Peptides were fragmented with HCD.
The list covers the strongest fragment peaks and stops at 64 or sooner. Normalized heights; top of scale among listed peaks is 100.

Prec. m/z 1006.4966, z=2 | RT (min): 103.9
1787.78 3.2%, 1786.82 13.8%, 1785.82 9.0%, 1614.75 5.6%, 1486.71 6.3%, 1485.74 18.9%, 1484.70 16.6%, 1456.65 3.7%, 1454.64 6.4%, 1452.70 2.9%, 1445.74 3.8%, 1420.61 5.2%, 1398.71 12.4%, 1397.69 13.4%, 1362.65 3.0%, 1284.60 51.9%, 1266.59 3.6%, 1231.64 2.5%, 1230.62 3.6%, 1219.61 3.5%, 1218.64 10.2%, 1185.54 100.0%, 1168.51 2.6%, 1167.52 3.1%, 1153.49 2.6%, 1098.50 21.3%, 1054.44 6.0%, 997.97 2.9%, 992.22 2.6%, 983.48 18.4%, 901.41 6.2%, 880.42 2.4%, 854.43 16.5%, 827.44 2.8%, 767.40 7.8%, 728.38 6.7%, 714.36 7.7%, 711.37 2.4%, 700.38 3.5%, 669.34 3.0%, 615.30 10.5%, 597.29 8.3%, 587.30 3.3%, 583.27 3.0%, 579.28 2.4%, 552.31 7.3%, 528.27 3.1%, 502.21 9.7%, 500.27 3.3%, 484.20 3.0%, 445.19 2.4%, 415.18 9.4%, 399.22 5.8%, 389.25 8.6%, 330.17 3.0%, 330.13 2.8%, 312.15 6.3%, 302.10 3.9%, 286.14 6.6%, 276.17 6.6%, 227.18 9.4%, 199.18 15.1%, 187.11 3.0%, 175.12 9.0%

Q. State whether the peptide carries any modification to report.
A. Negative.

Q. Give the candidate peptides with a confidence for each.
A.
#1 ILGDESLVSDESSQYLTR (confidence 99%)

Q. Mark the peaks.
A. y10+ (1185.54), y11+ (1284.60), y9+ (1098.50), y8+ (983.48), y13+ (1484.70), y7+ (854.43), a2+ (199.18), y16+ 13C (1786.82), y12+ (1397.69), b6+ (615.30), b2+ (227.18), internal LGDE (415.18), y1+ (175.12), y16+ (1785.82), y3+ (389.25), b6-H2O+ (597.29), y6+ (767.40), y4+ (552.31), b7+ (728.38), y2+ (276.17), internal LGD (286.14), internal ESL-H2O (312.15), b4+ (399.22), internal GDE (302.10), y11-H2O+ (1266.59), a7+ (700.38), a6+ (587.30), a5+ (500.27), y10-H2O+ (1167.52), b5+ (528.27), internal ESL (330.17), internal VS (187.11), p-NH3++ (997.97), b8+ (827.44), y10-NH3+ (1168.51), internal DESL (445.19)